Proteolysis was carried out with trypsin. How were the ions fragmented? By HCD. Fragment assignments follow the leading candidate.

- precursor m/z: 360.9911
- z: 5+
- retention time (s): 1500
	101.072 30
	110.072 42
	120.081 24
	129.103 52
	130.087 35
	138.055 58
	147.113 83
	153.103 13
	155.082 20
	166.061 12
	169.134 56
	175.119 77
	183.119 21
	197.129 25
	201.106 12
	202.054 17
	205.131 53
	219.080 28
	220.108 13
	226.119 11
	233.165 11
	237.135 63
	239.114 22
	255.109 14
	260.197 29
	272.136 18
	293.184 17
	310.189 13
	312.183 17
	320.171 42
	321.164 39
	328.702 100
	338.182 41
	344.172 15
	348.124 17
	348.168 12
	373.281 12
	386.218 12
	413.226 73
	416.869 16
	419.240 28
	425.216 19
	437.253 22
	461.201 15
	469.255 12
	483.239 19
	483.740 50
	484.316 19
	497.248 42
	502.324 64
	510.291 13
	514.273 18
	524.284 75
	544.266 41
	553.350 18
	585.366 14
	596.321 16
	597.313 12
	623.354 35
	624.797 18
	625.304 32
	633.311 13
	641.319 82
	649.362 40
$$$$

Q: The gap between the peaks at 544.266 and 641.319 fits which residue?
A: Observed 97.053, residue mass 97.053, matched to proline (P).

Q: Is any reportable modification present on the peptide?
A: None to report.

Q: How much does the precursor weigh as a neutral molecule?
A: Multiplying (m/z − 1.00728) by 5 gives a neutral mass of 1799.919 Da.

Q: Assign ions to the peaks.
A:
ion	m/z
y1 +R	175.119
y3 +TH	413.226
y4 +M	544.266
y5 +P	641.319
y5++	321.164
y10++	633.311
b2 +VH	237.135
b3 +T	338.182
b4 +V	437.253
y10-NH3++	624.797
b3-H2O	320.171
b4-H2O	419.240
a3	310.189
DRPQ internal	497.248
imm Q	101.072
imm H	110.072

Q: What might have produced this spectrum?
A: VHTVVDRPQQPMTHR 0.99

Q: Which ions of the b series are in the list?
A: b2, b3 and b4.

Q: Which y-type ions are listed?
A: y1, y3, y4, y5 and y10.

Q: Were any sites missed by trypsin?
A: Count: 0.